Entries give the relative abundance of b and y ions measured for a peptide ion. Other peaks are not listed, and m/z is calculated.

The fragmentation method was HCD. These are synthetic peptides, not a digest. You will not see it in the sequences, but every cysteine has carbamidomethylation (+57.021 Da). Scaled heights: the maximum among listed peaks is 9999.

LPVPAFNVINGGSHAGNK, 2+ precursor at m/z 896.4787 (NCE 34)
> (147.1128 3855) <y1>
> (211.1441 9999) <b2>
> (310.2125 2890) <b3>
> (389.2143 1897) <y4>
> (526.2732 1910) <y5>
> (670.3267 1203) <y7>
> (727.3482 3879) <y8>
> (741.8760 4362) <y15^2>
> (841.3911 4477) <y9>
> (954.4752 6049) <y10>
> (1053.5436 2685) <y11>
> (1167.5865 2512) <y12>
> (1314.6549 1684) <y13>
> (1385.6920 1888) <y14>
> (1482.7448 5434) <y15>

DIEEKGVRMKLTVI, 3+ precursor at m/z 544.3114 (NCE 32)
> (132.1019 4484) <y1>
> (229.1183 3840) <b2>
> (231.1703 1276) <y2>
> (358.1609 912) <b3>
> (508.8179 684) <y9^2>
> (572.8654 1433) <y10^2>
> (593.8161 1086) <b10^2>
> (637.3867 2778) <y11^2>
> (650.3581 2296) <b11^2>
> (700.8820 2822) <b12^2>
> (701.9080 9999) <y12^2>
> (750.4161 3249) <b13^2>

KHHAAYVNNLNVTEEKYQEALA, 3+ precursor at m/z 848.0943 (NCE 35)
> (203.1390 6659) <y2>
> (266.1612 3664) <b2>
> (354.6824 852) <b6^2>
> (403.2187 3008) <y4>
> (403.2201 3008) <b3>
> (404.2166 2268) <b7^2>
> (461.2381 3764) <b8^2>
> (474.2572 2362) <b4>
> (518.2596 9999) <b9^2>
> (545.2943 3166) <b5>
> (574.8016 4575) <b10^2>
> (631.8231 5458) <b11^2>
> (681.3573 2827) <b12^2>
> (708.3576 3488) <b6>
> (731.8811 754) <b13^2>
> (796.4024 544) <b14^2>
> (807.4260 3911) <b7>
> (822.4356 1088) <y7>
> (860.9237 888) <b15^2>
> (921.4689 2406) <b8>
> (951.4782 640) <y8>
> (1006.5029 630) <b17^2>
> (1035.5118 2375) <b9>
> (1080.5208 601) <y9>
> (1148.5959 1207) <b10>
> (1170.5720 838) <b20^2>
> (1181.5685 1210) <y10>

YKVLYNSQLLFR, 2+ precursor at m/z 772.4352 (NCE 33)
> (175.1190 1146) <y1>
> (292.1656 6313) <b2>
> (322.1874 906) <y2>
> (391.2340 5239) <b3>
> (435.2714 760) <y3>
> (504.3181 1482) <b4>
> (520.7798 62) <y8^2>
> (548.3555 715) <y4>
> (577.3218 47) <y9^2>
> (667.3813 541) <b5>
> (676.4141 635) <y5>
> (690.9036 1579) <y11^2>
> (763.4461 2245) <y6>
> (781.4243 115) <b6>
> (868.4564 52) <b7>
> (877.4890 5170) <y7>
> (996.5149 96) <b8>
> (1040.5524 8734) <y8>
> (1109.5990 110) <b9>
> (1153.6365 9999) <y9>
> (1222.6830 130) <b10>
> (1252.7048 9369) <y10>
> (1369.7515 50) <b11>
> (1380.7998 137) <y11>